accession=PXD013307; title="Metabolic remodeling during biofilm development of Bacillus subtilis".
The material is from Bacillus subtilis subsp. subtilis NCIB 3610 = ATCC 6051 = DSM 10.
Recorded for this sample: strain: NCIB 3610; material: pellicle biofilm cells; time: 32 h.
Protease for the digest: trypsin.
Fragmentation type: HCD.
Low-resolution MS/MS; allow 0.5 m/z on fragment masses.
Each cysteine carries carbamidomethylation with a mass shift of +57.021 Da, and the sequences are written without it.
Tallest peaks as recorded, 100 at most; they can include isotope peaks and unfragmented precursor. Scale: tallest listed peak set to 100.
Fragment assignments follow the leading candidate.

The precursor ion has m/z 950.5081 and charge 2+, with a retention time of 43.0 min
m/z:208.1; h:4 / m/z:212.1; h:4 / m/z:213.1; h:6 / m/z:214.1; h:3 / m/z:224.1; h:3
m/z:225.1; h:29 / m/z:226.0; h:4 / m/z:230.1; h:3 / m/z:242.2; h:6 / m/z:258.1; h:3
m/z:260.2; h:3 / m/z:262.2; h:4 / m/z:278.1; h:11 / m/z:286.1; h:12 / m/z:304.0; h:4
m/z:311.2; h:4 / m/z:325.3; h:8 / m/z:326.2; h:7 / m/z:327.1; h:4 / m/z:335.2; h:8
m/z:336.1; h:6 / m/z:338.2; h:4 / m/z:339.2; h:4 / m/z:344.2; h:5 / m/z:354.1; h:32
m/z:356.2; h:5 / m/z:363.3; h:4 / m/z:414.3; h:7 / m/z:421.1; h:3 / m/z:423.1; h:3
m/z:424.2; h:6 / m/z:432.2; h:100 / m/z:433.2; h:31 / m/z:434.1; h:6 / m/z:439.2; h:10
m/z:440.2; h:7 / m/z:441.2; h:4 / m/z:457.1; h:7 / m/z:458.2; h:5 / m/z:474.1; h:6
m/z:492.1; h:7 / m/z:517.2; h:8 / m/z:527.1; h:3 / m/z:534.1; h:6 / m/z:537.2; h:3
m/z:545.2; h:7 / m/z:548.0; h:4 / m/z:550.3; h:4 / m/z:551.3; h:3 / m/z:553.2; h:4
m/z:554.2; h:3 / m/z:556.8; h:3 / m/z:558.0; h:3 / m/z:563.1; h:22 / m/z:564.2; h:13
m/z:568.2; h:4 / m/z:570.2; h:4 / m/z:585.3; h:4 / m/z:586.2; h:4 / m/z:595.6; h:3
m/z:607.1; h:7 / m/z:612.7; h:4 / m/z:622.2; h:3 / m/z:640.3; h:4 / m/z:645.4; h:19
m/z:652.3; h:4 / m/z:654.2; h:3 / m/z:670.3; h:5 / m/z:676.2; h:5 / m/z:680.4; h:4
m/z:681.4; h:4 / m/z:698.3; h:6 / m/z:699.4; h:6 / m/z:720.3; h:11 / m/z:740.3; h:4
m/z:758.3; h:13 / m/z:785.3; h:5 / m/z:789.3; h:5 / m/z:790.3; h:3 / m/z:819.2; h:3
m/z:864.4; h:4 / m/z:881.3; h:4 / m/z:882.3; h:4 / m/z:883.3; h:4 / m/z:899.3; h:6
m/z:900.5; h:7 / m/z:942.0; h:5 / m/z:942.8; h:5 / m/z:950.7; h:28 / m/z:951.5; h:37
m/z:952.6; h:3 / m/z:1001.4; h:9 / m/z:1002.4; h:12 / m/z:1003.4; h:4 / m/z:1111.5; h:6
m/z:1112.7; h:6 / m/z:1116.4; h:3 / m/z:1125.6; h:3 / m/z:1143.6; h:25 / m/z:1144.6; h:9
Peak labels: 278.1 -> y2+, 335.2 -> y3+, 432.2 -> y4+, 563.1 -> y5+, 676.2 -> y6+, 789.3 -> y7+, 1001.4 -> y9+, 242.2 -> b2+, 356.2 -> b3+, 457.1 -> b4+, 585.3 -> b5+, 698.3 -> b6+, 785.3 -> b7+, 899.3 -> b8+, 1111.5 -> b10+, 545.2 -> y5-H2O+, 224.1 -> b2-H2O+, 225.1 -> b2-NH3+, 338.2 -> b3-H2O+, 339.2 -> b3-NH3+, 439.2 -> b4-H2O+, 568.2 -> b5-NH3+, 680.4 -> b6-H2O+, 681.4 -> b6-NH3+, 433.2 -> y4+ iso1, 790.3 -> y7+ iso1
Sequence: KLNTQLSNPDLIMPGMK (0.99)
Modified residues: none; Chemical formula: C82H142N22O25S2; Calculated monoisotopic mass: 1898.9958 Da; Error: +3.1 ppm; Share of listed intensity explained: 39%; Bond coverage: 13 of 16; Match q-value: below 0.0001; Organism: Bacillus subtilis; Neutral mass: 1899.002 Da; Stretches of unproven order: K1-L2, P9-D10, M16-K17